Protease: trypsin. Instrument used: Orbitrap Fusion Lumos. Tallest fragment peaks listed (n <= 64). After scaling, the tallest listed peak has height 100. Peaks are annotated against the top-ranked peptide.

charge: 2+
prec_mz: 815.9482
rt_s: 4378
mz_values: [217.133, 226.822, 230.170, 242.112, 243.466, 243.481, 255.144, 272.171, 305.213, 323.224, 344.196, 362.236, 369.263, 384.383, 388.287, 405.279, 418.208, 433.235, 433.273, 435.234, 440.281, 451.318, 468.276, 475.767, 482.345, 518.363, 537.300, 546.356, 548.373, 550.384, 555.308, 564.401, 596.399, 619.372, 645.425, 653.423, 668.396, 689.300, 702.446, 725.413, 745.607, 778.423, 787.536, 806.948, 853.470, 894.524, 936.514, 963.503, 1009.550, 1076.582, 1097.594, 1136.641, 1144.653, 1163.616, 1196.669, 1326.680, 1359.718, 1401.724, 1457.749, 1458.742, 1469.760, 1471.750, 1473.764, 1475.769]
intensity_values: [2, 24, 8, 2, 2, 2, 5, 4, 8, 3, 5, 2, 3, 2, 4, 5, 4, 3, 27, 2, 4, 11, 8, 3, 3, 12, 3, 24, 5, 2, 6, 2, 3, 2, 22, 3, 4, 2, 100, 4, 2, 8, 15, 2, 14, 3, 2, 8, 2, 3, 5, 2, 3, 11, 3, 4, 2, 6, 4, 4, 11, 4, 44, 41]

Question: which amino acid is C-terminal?
Arginine, R.

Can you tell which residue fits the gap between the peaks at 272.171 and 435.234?
The gap amounts to 163.063; the matching residue is tyrosine (Y) at residue mass 163.063.

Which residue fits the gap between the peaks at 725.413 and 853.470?
The difference is 128.057, which corresponds to glutamine (Q), residue mass 128.059.

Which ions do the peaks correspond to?
255.144 -> y2-NH3, 272.171 -> y2, 305.213 -> tag ion, 418.208 -> y3-NH3, 435.234 -> y3, 440.281 -> a1, 468.276 -> b1, 537.300 -> b2-H2O, 555.308 -> b2, 668.396 -> b3, 725.413 -> b4, 778.423 -> y6, 806.948 -> precursor-H2O++, 853.470 -> b5, 963.503 -> y8, 1076.582 -> y9, 1097.594 -> b7, 1163.616 -> y10, 1196.669 -> b8, 1359.718 -> b9

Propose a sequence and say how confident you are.
[+304.2071]-YSIGQPFVYPR (near certain, 99%)

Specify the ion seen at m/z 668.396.
The identity of the m/z 668.396 peak is b3: the first 3 residues (YSI), charge 1+.

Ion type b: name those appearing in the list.
b1, b2, b3, b4, b5, b7, b8 and b9.

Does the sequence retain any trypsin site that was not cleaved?
None present.